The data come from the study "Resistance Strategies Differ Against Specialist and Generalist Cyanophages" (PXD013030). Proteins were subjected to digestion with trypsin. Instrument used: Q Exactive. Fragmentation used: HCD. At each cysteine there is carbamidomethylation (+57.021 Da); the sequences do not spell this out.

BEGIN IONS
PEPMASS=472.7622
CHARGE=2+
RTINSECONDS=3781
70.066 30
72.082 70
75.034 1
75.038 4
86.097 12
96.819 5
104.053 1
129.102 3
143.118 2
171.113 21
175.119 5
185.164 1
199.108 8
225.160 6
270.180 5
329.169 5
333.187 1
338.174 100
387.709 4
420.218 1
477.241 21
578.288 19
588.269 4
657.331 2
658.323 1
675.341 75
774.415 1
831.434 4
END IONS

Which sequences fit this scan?
1. LGVPTGSASR | 0.99

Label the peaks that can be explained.
70.066	imm P
72.082	imm V
86.097	imm L/I
143.118	a2
171.113	b2
175.119	y1
199.108	internal PT
270.180	b3
329.169	y7-H2O²⁺
333.187	y3
338.174	y7²⁺
387.709	y8²⁺
420.218	y4
477.241	y5
578.288	y6
657.331	y7-H2O
675.341	y7
774.415	y8
831.434	y9

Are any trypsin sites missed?
None.

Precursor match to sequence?
The computed m/z is 472.7616; the error is therefore +1.2 ppm.

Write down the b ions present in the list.
b2 and b3.